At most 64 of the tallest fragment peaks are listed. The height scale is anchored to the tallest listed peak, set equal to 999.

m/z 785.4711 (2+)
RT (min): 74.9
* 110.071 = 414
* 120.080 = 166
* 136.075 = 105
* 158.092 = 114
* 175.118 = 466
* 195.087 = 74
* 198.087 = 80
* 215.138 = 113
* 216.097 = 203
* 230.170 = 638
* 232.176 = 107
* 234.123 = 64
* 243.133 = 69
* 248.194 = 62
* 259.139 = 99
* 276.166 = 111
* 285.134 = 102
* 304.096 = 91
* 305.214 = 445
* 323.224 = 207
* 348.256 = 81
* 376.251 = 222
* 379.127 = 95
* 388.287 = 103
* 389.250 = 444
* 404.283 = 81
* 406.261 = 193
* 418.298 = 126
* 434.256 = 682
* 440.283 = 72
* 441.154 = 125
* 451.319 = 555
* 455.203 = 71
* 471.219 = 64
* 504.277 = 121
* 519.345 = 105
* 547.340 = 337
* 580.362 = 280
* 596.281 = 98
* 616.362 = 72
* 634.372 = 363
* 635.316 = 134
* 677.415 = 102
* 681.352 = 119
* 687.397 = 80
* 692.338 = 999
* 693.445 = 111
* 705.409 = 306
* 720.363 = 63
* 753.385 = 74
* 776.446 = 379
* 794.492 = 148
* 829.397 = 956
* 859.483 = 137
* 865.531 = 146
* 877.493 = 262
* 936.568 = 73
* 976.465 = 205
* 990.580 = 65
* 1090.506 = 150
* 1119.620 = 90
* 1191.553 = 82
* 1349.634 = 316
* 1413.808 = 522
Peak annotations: y1 = 451.32, y2 = 580.36, y3 = 693.45, y4 = 794.49, y5 = 865.53, y6 = 936.57, b1 = 434.26, b2 = 547.34, b3 = 634.37, b4 = 705.41, b5 = 776.45, b6 = 877.49, b7 = 990.58, b8 = 1119.62, b3-H2O = 616.36, b4-H2O = 687.40, b6-H2O = 859.48, a1 = 406.26, a2 = 519.35, a4 = 677.42, intact tag = 305.21
Proposed sequence: [TMTpro]-ELSAATLEK[TMTpro]
Match probability: 0.99
Modified residues: a TMTpro tag on the N-terminus and a TMTpro tag on K9; Elemental formula: C57[13C]14H122N12[15N]4O22; Monoisotopic mass: 1568.9271 Da; Mass error: +0.4 ppm; Matched intensity: 36%; Protein match: Surfeit locus protein 6 (Surf6, P70279); Protein positions: 134-142; Observed mass: 1568.928 Da; Stretches of unproven order: none

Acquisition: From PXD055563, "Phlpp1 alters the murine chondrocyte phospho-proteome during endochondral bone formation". Sample source (organism): Mus musculus. Conditions of this sample: material: chondrocytes; extract: total protein (unenriched); fraction: 03. Cleavage enzyme: trypsin. What were the spectra measured on? Orbitrap Fusion Lumos.